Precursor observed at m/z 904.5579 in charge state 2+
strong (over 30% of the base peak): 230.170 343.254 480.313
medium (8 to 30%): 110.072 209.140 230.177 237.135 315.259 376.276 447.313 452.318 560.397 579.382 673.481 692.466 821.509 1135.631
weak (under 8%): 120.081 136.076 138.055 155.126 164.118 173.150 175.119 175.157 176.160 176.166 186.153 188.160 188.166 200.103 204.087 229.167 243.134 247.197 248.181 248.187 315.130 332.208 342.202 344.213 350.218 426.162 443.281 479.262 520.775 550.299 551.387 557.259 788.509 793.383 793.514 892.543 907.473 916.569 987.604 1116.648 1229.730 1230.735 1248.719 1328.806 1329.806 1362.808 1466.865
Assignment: [TMT6plex]-IHVLEAQDLIAK[TMT6plex] - 0.99
PTMs: a TMT 6/10/11-plex tag on the N-terminus and a TMT 6/10/11-plex tag on K12 | Molecular formula: C77[13C]8H144N18[15N]2O22 | Backbone bonds with an ion: 11 of 11 | Species: Homo sapiens | Stretches of unproven order: none
What each peak is: imm H 110.07 | internal AQ 200.10 | internal HV-CO 209.14 | tag ion 230.17 | internal HV 237.14 | internal LE 243.13 | internal AQD 315.13 | a1 315.26 | internal VLE 342.20 | b1 343.25 | internal HVL 350.22 | y1 376.28 | y2 447.31 | a2 452.32 | internal HVLE 479.26 | b2 480.31 | a3 551.39 | y3 560.40 | b3 579.38 | y4 673.48 | b4 692.47 | y5 788.51 | a5 793.51 | b5 821.51 | b6 892.54 | y6 916.57 | y7 987.60 | y8 1116.65 | b8 1135.63 | y9 1229.73 | y9 13C 1230.74 | b9 1248.72 | y10 1328.81 | y10 13C 1329.81

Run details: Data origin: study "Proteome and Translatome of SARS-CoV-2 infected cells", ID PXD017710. Organism: Homo sapiens. Experimental condition: run type: fraction series; material: cells; fraction: 5. enzyme=trypsin. Precursors were fragmented using HCD; instrument: Q Exactive HF.